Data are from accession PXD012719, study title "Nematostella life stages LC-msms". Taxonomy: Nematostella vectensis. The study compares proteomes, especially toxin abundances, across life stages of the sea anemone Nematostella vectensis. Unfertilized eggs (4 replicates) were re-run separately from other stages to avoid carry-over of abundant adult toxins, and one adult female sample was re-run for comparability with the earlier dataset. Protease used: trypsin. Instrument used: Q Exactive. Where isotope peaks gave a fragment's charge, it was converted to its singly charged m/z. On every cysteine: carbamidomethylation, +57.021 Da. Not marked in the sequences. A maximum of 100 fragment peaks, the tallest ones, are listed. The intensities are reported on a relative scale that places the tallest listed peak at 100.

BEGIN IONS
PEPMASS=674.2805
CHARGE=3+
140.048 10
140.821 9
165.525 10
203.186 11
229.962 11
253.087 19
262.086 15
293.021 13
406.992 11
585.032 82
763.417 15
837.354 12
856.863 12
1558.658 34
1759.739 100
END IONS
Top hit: CTSNSQCCDQKDYAKR
Match probability: 0.60
Next best: none in contention
Peak labels:
262.09 → b2
763.42 → y6-NH3
1558.66 → y12
1759.74 → y14